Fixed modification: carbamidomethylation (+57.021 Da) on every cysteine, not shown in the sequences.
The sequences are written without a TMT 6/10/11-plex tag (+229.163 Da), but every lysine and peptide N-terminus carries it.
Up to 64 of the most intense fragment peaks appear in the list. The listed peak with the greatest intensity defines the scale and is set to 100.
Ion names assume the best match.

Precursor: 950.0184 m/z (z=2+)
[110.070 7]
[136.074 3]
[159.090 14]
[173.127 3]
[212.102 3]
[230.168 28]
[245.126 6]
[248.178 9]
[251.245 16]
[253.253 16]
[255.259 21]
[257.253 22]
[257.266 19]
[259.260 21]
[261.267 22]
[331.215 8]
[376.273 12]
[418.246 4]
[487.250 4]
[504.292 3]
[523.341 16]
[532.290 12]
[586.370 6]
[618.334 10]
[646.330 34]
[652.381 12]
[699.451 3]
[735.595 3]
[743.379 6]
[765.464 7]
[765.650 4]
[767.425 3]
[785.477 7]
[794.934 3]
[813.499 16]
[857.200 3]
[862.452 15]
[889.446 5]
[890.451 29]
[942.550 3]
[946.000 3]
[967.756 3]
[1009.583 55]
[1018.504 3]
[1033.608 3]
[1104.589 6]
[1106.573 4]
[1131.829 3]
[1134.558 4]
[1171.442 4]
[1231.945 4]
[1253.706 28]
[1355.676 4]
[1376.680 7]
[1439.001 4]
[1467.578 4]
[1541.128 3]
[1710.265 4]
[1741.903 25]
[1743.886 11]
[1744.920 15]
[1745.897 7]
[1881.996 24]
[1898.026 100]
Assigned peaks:
376.273: y1 +K
523.341: y2 +F
652.381: y3 +E
765.464: y4 +L
1009.583: y6 +PF
1253.706: y8 +PF
331.215: b1 +T
418.246: b2 +S
532.290: b3 +N
646.330: b4 +N
743.379: b5 +P
890.451: b6 +F
1134.558: b8 +PF
1376.680: b10 +LE
504.292: a3
618.334: a4
862.452: a6
1106.573: a8
487.250: int. PFLE
230.168: intact tag
Proposed peptide: TSNNPFPFLEFK (very high, 99%)
Chemical formula: C85[13C]8H137N17[15N]2O23; Monoisotopic mass: 1898.0344 Da; Explained intensity: 39%; Cleavages seen: 10 of 11; Measured neutral mass: 1898.022 Da

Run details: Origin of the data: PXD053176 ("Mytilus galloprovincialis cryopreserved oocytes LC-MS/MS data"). The sample under study is from Mytilus galloprovincialis. Sample conditions: material: oocytes; multiplexed conditions: seawater control, DMSO 1.5 M, ethylene glycol 1.5 M, each cryoprotectant with flash freezing or monitored slow freezing; fraction: 7. Enzyme used for proteolysis: trypsin. Instrument for these spectra: LTQ Orbitrap Elite.